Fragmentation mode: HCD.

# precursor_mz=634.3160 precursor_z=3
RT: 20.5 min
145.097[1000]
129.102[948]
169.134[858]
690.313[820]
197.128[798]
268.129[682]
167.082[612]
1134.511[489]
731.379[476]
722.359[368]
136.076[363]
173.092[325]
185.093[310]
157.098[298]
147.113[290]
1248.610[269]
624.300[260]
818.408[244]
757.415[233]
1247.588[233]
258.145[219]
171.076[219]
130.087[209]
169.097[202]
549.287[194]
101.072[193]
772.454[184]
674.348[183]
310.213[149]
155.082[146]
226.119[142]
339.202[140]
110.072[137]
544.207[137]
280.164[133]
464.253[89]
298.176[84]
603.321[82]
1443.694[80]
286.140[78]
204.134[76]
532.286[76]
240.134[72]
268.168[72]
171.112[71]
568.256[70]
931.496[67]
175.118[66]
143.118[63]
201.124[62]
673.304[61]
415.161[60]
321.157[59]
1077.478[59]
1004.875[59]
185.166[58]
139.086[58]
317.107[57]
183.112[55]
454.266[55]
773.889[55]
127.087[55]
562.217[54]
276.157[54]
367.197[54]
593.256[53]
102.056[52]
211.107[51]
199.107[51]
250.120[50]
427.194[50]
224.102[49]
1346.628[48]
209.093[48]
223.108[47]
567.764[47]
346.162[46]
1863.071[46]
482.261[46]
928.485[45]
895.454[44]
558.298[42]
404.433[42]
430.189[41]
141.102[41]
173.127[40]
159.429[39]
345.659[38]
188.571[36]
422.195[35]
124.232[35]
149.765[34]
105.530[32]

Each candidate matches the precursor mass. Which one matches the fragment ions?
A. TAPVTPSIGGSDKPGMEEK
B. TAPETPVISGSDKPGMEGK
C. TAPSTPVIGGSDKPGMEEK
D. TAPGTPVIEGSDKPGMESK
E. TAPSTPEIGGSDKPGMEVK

Option C, TAPSTPVIGGSDKPGMEEK. Totals of matched b and y ions: 12 for A, 3 for B, 14 for C, 2 for D and 4 for E.

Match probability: 99%
Fragment assignments: y1 (147.11), y2 (276.16), y5 (593.26), y6 (690.31), y6++ (345.66), y7 (818.41), y10 (1077.48), y11 (1134.51), y11++ (567.76), y12 (1247.59), y12++ (624.30), y14 (1443.69), y14++ (722.36), b2 (173.09), y1-H2O (129.10), y1-NH3 (130.09), y2-H2O (258.15), b2-H2O (155.08), b15-H2O++ (674.35), a2 (145.10), PST-H2O internal (268.13), TPV-H2O internal (280.16), PST internal (286.14), TPV internal (298.18), PVI internal (310.21), GGSD internal (317.11), PGME internal (415.16), PSTPV internal (482.26), PGMEE internal (544.21), Imm-E (102.06)